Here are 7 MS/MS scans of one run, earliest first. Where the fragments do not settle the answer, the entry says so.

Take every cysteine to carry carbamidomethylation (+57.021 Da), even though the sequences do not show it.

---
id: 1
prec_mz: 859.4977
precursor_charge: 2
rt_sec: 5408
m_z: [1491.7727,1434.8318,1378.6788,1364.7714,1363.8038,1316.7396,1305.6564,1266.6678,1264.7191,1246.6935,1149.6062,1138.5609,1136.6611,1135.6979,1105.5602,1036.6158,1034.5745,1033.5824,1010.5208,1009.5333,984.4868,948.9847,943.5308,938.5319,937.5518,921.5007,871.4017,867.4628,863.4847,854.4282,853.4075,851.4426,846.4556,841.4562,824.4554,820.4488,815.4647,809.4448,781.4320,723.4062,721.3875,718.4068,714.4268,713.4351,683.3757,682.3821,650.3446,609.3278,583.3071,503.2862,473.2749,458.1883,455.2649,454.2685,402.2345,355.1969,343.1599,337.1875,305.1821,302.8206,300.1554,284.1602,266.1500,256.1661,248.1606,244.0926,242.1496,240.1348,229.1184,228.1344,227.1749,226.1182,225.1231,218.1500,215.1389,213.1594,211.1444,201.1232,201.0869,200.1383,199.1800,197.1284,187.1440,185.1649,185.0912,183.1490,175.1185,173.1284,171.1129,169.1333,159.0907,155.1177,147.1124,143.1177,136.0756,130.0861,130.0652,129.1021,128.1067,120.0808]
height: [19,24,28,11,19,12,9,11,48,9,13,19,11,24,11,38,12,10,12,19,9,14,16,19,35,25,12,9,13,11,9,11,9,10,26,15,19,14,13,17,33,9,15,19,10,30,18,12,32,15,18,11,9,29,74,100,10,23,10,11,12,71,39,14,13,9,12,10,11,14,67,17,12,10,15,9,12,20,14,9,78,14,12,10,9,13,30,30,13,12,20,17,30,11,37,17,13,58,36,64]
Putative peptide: (+42.01)-LQAVEVVITHLAPGTK, fairly high, 90%
Intensity explained: 43%
From protein: Calcium-regulated heat stable protein 1 (Carhsp1, Q9CR86)
Taxon: Mus musculus
Order not fixed by the main ion series: L1-Q2, H10-L11
Ions assigned:
m/z 128.1067: a1
m/z 129.1021: y1-H2O
m/z 130.0861: y1-NH3
m/z 147.1124: y1
m/z 226.1182: internal APG
m/z 248.1606: y2
m/z 256.1661: a2
m/z 266.1500: b2-H2O
m/z 284.1602: b2
m/z 300.1554: internal AVE
m/z 305.1821: y3
m/z 337.1875: b3-H2O
m/z 355.1969: b3
m/z 402.2345: y4
m/z 454.2685: b4
m/z 455.2649: y5-H2O
m/z 473.2749: y5
m/z 583.3071: b5
m/z 682.3821: b6
m/z 723.4062: y7
m/z 781.4320: b7
m/z 824.4554: y8
m/z 937.5518: y9
m/z 1036.6158: y10
m/z 1135.6979: y11
m/z 1246.6935: y12-H2O
m/z 1264.7191: y12
m/z 1316.7396: b12
m/z 1363.8038: y13
m/z 1434.8318: y14

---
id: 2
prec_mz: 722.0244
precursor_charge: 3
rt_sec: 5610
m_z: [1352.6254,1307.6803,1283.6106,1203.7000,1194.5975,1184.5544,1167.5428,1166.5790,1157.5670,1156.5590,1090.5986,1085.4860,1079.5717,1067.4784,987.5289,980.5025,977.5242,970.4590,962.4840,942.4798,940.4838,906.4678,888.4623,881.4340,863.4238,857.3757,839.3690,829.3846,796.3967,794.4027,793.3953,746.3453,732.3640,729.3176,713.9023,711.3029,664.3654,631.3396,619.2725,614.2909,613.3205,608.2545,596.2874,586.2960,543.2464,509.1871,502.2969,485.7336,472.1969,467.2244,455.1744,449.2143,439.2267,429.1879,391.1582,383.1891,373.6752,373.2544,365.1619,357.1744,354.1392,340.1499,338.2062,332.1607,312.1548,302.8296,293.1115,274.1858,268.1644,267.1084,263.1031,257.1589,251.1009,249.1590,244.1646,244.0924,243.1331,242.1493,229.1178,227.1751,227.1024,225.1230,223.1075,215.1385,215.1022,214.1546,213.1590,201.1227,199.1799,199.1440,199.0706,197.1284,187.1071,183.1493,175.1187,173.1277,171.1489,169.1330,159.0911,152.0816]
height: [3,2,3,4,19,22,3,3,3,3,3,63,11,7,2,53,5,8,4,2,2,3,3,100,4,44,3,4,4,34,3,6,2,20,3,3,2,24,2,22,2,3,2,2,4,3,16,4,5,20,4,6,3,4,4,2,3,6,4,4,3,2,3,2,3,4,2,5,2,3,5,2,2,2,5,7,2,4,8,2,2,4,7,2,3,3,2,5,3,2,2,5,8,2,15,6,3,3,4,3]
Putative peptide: (+42.01)-HSSIFDQLDVVSYEEVVR, medium, 75%
Ions assigned:
m/z 152.0816: a1
m/z 171.1489: internal VV-CO
m/z 173.1277: internal SI-CO
m/z 175.1187: y1
m/z 187.1071: internal VS
m/z 199.1440: internal VV
m/z 201.1227: internal SI
m/z 214.1546: internal QL-CO
m/z 215.1022: internal DV
m/z 223.1075: internal SY-CO
m/z 229.1178: internal LD
m/z 242.1493: internal QL
m/z 244.0924: internal DQ
m/z 251.1009: internal SY
m/z 257.1589: y2-NH3
m/z 263.1031: internal FD
m/z 267.1084: b2
m/z 274.1858: y2
m/z 293.1115: internal YE
m/z 354.1392: b3
m/z 357.1744: internal DQL
m/z 365.1619: b6++
m/z 373.2544: y3
m/z 391.1582: internal FDQ
m/z 429.1879: b7++
m/z 439.2267: a4
m/z 449.2143: b4-H2O
m/z 467.2244: b4
m/z 485.7336: b8++
m/z 502.2969: y4
m/z 509.1871: internal SYEE
m/z 543.2464: b9++
m/z 586.2960: a5
m/z 614.2909: b5
m/z 631.3396: y5
m/z 711.3029: b6-H2O
m/z 729.3176: b6
m/z 794.4027: y6
m/z 829.3846: a7
m/z 839.3690: b7-H2O
m/z 857.3757: b7
m/z 863.4238: y7-H2O
m/z 881.4340: y7
m/z 962.4840: y8-H2O
m/z 970.4590: b8
m/z 980.5025: y8
m/z 1067.4784: b9-H2O
m/z 1079.5717: y9
m/z 1085.4860: b9
m/z 1156.5590: a10
m/z 1157.5670: a10 iso1
m/z 1184.5544: b10
m/z 1194.5975: y10
m/z 1307.6803: y11

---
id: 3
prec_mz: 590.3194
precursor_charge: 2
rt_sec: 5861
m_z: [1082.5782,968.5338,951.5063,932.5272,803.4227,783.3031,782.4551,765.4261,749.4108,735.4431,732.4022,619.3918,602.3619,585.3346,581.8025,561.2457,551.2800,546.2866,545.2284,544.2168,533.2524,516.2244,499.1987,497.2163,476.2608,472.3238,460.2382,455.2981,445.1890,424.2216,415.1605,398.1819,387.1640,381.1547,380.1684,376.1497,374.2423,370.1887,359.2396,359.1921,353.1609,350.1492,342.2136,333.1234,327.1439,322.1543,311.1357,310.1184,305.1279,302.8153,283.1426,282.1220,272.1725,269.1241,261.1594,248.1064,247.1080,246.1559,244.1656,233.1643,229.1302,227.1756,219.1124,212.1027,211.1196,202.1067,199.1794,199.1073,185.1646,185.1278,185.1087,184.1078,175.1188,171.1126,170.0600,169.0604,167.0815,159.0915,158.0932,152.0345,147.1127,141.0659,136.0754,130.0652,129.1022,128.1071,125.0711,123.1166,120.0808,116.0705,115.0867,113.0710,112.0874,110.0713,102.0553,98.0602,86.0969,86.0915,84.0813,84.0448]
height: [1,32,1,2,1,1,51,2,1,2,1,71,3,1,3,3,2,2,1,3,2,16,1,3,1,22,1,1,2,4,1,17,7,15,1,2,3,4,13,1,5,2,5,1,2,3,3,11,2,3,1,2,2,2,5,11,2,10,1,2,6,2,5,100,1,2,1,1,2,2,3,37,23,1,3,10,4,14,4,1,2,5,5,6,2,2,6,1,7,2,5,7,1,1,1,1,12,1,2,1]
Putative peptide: (+26.02)-ANWYFLLAR, fairly high, 85%
Intensity explained: 74%
From protein: Medium-chain specific acyl-CoA dehydrogenase, mitochondrial (Acadm, P45952)
Taxon: Mus musculus
Order not fixed by the main ion series: none
Ions assigned:
m/z 86.0969: immonium L/I
m/z 98.0602: b1
m/z 112.0874: immonium R-NH3
m/z 120.0808: immonium F
m/z 136.0754: immonium Y
m/z 158.0932: y1-NH3
m/z 159.0915: immonium W
m/z 175.1188: y1
m/z 184.1078: a2
m/z 185.1278: internal LA
m/z 199.1794: internal LL-CO
m/z 212.1027: b2
m/z 227.1756: internal LL
m/z 229.1302: y2-NH3
m/z 233.1643: internal FL-CO
m/z 246.1559: y2
m/z 261.1594: internal FL
m/z 322.1543: internal WY-CO
m/z 342.2136: y3-NH3
m/z 350.1492: internal WY
m/z 359.2396: y3
m/z 370.1887: a3
m/z 374.2423: internal FLL
m/z 380.1684: b3-H2O
m/z 381.1547: b3-NH3
m/z 398.1819: b3
m/z 424.2216: internal YFL
m/z 455.2981: y4-NH3
m/z 472.3238: y4
m/z 476.2608: y7-NH3++
m/z 497.2163: internal WYF
m/z 533.2524: a4
m/z 544.2168: b4-NH3
m/z 561.2457: b4
m/z 581.8025: precursor-NH3++
m/z 602.3619: y5-NH3
m/z 619.3918: y5
m/z 765.4261: y6-NH3
m/z 782.4551: y6
m/z 951.5063: y7-NH3
m/z 968.5338: y7
m/z 1082.5782: y8

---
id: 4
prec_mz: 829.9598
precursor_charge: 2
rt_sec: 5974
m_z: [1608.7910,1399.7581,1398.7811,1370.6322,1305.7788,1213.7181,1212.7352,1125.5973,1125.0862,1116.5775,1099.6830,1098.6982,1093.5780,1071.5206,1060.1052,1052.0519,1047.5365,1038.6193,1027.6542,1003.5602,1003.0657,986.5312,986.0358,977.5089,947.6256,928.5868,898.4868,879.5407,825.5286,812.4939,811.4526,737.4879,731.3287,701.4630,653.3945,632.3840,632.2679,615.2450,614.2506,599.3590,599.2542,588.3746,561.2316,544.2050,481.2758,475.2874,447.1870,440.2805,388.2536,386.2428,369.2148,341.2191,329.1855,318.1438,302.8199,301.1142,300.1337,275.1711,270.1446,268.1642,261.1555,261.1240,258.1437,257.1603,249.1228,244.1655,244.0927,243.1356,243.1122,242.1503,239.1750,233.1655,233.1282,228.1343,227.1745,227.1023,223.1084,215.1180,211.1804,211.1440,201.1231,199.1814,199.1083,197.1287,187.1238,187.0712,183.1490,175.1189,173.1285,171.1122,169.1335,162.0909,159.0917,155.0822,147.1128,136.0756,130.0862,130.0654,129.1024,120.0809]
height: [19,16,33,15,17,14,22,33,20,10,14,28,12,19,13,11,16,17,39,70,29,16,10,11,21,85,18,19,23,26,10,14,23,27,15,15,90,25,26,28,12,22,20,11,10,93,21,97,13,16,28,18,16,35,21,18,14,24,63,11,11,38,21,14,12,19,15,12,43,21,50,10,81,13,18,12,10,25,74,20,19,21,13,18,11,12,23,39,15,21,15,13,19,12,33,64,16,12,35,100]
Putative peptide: (+42.01)-AFGENAVVQLISLQK, medium, 70%
Ions assigned:
m/z 120.0809: immonium F
m/z 129.1024: y1-H2O
m/z 130.0862: y1-NH3
m/z 147.1128: y1
m/z 233.1282: a2
m/z 243.1122: b2-H2O
m/z 257.1603: y2-H2O
m/z 258.1437: y2-NH3
m/z 261.1240: b2
m/z 275.1711: y2
m/z 300.1337: b3-H2O
m/z 301.1142: internal GEN
m/z 318.1438: b3
m/z 341.2191: internal VQL
m/z 388.2536: y3
m/z 447.1870: b4
m/z 475.2874: y4
m/z 544.2050: b5-NH3
m/z 561.2316: b5
m/z 588.3746: y5
m/z 614.2506: b6-H2O
m/z 615.2450: b6-NH3
m/z 632.2679: b6
m/z 701.4630: y6
m/z 731.3287: b7
m/z 812.4939: y7-NH3
m/z 928.5868: y8
m/z 1027.6542: y9
m/z 1098.6982: y10
m/z 1212.7352: y11
m/z 1398.7811: y13

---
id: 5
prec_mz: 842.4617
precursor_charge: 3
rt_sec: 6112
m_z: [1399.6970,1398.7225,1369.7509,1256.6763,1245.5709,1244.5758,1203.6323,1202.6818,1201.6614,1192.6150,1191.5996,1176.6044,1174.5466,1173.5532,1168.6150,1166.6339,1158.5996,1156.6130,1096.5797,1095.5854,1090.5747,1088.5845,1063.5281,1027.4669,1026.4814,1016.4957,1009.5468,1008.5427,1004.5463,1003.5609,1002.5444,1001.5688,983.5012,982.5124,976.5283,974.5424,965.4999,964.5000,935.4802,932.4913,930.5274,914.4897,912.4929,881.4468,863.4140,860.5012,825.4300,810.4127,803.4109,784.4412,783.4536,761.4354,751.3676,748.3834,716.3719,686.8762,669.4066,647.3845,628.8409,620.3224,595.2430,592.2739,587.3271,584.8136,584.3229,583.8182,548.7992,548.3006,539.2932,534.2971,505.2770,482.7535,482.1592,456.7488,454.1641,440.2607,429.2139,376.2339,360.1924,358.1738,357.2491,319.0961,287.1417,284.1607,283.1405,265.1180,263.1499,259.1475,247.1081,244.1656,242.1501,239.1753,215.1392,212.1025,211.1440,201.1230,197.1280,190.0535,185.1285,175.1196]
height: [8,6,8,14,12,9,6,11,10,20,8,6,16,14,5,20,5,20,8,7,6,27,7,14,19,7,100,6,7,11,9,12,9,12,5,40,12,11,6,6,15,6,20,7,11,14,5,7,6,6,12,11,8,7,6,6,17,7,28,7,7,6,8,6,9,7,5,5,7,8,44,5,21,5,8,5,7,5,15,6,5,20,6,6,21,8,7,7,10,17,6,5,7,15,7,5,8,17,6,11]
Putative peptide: (+26.02)-VHLTGINVNPNALFPPVEFPAPR, medium, 65%
Ions assigned:
m/z 175.1196: y1
m/z 263.1499: b2
m/z 283.1405: internal PNA
m/z 376.2339: b3
m/z 440.2607: y4
m/z 456.7488: y8++
m/z 505.2770: y9++
m/z 534.2971: b5
m/z 584.3229: b11-H2O++
m/z 584.8136: b11-NH3++
m/z 587.3271: y5
m/z 620.3224: b12-NH3++
m/z 628.8409: b12++
m/z 647.3845: b6
m/z 716.3719: y6
m/z 761.4354: b7
m/z 860.5012: b8
m/z 912.4929: y8
m/z 974.5424: b9
m/z 1009.5468: y9
m/z 1156.6130: y10
m/z 1168.6150: b11-NH3
m/z 1256.6763: b12
m/z 1369.7509: b13

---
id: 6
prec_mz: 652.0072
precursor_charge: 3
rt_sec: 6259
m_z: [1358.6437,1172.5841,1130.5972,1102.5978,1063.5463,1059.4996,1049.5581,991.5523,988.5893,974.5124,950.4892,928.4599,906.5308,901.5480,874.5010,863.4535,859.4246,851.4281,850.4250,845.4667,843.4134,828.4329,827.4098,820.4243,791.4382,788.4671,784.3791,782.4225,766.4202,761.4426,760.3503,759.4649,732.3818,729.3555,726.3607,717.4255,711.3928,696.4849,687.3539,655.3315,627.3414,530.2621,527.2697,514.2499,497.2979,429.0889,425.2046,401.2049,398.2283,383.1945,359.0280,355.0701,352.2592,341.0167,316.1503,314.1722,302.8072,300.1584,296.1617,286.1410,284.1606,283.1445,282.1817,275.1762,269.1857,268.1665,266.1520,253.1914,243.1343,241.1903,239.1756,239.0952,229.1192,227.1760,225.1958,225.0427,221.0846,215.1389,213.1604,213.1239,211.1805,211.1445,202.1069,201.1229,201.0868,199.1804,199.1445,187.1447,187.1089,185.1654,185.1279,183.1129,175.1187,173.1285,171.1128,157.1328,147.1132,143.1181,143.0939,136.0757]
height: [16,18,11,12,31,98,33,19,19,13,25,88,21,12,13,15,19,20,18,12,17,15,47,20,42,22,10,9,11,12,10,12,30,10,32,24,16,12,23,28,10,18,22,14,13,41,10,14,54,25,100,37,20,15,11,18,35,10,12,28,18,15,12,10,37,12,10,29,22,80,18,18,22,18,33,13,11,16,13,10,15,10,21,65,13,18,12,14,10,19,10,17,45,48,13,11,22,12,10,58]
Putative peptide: (+42.01)-IIEVVDAIMTTAQSHQR, medium, 80%
Ions assigned:
m/z 175.1187: y1
m/z 241.1903: a2
m/z 269.1857: b2
m/z 286.1410: internal VDA
m/z 314.1722: internal VVD
m/z 398.2283: b3
m/z 497.2979: b4
m/z 527.2697: y4
m/z 530.2621: y9++
m/z 655.3315: y5
m/z 711.3928: b6
m/z 726.3607: y6
m/z 729.3555: y13++
m/z 782.4225: b7
m/z 827.4098: y7
m/z 843.4134: y15++
m/z 928.4599: y8
m/z 1059.4996: y9
m/z 1172.5841: y10
m/z 1358.6437: y12

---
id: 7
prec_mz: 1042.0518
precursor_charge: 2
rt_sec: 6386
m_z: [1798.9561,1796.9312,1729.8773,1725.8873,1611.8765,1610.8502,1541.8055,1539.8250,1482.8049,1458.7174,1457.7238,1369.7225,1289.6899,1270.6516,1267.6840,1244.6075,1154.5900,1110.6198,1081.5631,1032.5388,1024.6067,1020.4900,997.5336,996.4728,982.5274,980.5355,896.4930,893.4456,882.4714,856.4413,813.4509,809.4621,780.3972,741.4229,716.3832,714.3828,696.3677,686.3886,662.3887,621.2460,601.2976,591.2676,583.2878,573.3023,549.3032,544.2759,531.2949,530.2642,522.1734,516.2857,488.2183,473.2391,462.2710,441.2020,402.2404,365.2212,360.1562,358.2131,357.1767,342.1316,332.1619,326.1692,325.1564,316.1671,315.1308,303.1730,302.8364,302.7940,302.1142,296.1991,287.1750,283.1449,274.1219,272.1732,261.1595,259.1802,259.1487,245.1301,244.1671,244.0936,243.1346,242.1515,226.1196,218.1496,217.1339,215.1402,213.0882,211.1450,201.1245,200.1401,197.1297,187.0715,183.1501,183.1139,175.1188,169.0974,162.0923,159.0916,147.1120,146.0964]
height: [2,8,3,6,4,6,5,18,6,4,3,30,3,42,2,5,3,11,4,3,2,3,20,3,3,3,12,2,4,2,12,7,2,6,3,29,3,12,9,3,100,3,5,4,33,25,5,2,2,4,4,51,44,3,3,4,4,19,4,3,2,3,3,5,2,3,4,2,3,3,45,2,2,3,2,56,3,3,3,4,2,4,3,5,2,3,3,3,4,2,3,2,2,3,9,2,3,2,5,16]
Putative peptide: (+26.02)-LFADAGLVCITSFISPFAK, fairly high, 90%
Intensity explained: 79%
Order not fixed by the main ion series: L1-F2
Ions assigned:
m/z 147.1120: y1
m/z 187.0715: internal AD
m/z 197.1297: internal IT-H2O
m/z 200.1401: y2-H2O
m/z 201.1245: y2-NH3
m/z 215.1402: internal IT
m/z 217.1339: internal PF-CO
m/z 218.1496: y2
m/z 242.1515: internal AGL
m/z 244.0936: internal DAG
m/z 245.1301: internal PF
m/z 259.1802: a2
m/z 261.1595: internal FI
m/z 274.1219: internal CI
m/z 287.1750: b2
m/z 315.1308: internal ADAG
m/z 316.1671: internal PFA
m/z 332.1619: internal SPF
m/z 357.1767: internal DAGL
m/z 358.2131: b3
m/z 365.2212: y3
m/z 462.2710: y4
m/z 473.2391: b4
m/z 516.2857: a5
m/z 531.2949: y5-H2O
m/z 544.2759: b5
m/z 549.3032: y5
m/z 573.3023: a6
m/z 583.2878: b6-H2O
m/z 601.2976: b6
m/z 662.3887: y6
m/z 686.3886: a7
m/z 696.3677: b7-H2O
m/z 714.3828: b7
m/z 809.4621: y7
m/z 813.4509: b8
m/z 896.4930: y8
m/z 997.5336: y9
m/z 1110.6198: y10
m/z 1270.6516: y11
m/z 1369.7225: y12
m/z 1482.8049: y13
m/z 1539.8250: y14
m/z 1610.8502: y15
m/z 1725.8873: y16
m/z 1796.9312: y17

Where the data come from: The biological material was derived from Mus musculus. The sample: strain: C57BL/6; material: jejunum enterocytes. Digested with trypsin. Fragmentation used: HCD.